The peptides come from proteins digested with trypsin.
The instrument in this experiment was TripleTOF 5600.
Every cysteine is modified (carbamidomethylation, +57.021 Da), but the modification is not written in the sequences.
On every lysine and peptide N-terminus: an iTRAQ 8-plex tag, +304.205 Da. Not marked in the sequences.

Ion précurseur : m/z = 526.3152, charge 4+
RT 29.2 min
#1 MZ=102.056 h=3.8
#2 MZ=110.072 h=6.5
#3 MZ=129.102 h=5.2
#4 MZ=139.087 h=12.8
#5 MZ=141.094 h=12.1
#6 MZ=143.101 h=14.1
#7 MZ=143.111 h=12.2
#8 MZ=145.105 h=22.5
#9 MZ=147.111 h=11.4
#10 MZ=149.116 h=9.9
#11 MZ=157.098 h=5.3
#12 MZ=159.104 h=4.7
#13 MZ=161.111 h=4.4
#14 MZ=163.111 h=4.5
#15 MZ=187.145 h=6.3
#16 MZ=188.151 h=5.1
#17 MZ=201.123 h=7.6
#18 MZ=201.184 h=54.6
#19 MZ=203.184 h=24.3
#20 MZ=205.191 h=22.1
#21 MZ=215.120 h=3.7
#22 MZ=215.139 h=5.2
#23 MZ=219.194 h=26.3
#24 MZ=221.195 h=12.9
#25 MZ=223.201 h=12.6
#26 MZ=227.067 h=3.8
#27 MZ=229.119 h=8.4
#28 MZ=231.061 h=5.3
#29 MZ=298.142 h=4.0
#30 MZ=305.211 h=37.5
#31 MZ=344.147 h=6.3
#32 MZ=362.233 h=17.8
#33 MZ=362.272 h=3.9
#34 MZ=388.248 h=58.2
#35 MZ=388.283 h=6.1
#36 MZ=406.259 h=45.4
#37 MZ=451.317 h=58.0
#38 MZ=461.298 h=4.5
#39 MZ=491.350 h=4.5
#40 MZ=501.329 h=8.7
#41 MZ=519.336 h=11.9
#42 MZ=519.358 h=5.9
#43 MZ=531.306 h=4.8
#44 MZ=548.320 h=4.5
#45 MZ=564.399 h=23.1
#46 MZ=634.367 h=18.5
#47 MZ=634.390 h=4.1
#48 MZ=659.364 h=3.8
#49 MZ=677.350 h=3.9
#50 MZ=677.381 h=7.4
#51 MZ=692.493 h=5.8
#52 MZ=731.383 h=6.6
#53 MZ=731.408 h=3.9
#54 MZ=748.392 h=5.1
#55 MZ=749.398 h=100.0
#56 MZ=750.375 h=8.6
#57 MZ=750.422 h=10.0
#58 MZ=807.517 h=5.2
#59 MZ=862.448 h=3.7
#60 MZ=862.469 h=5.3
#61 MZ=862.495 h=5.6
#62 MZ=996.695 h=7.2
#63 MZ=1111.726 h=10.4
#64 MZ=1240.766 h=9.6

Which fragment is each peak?
451.317 [y1], 564.399 [y2], 996.695 [y3], 1111.726 [y4], 1240.766 [y5], 406.259 [b1], 519.336 [b2], 634.367 [b3], 749.398 [b4], 501.329 [b2-H2O], 731.383 [b4-H2O], 491.350 [a2], 102.056 [imm E], 305.211 [cleaved tag]

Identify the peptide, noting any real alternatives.
TIDDLEDKLK (99%)